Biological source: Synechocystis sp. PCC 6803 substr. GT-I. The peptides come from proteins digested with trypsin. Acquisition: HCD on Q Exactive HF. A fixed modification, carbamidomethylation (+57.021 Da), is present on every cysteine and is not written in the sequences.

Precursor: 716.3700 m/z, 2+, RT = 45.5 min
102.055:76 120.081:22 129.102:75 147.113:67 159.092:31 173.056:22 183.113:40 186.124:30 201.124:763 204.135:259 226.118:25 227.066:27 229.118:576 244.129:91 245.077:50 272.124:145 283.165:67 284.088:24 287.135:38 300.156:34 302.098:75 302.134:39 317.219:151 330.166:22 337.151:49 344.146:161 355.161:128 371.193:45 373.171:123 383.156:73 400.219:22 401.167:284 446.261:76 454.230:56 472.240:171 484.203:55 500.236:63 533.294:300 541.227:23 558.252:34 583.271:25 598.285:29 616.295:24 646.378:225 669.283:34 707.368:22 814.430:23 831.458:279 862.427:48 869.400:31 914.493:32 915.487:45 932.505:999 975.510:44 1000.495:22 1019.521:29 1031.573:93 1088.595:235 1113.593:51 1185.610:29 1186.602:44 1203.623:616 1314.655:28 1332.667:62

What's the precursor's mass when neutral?
1430.725 Da, where the mass equals 2 times (m/z − 1.00728).

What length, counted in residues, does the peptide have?
The peptide has 14 residues.

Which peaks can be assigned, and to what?
  147.113 y1
  204.135 y2
  317.219 y3
  446.261 y4
  533.294 y5
  646.378 y6
  831.458 y8
  932.505 y9
  1031.573 y10
  1088.595 y11
  1203.623 y12
  1332.667 y13
  229.118 b2
  344.146 b3
  401.167 b4
  500.236 b5
  129.102 y1-H2O
  186.124 y2-H2O
  814.430 y8-NH3
  914.493 y9-H2O
  915.487 y9-NH3
  1185.610 y12-H2O
  1186.602 y12-NH3
  1314.655 y13-H2O
  383.156 b4-H2O
  583.271 b6-H2O
  201.124 a2
  373.171 a4
  472.240 a5
  707.368 precursor-H2O++
  173.056 internal DG
  227.066 internal ED-H2O
  245.077 internal ED
  272.124 internal DGV
  284.088 internal EDG-H2O
  287.135 internal TNA
  300.156 internal ELG
  302.098 internal EDG
  330.166 internal LSE
  400.219 internal TNAL
  102.055 immonium E

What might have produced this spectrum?
1) VEDGVTNALSELGK [99%]

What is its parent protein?
Thylakoid protein sll1769 (sll1769, P73628), residues 23 to 36.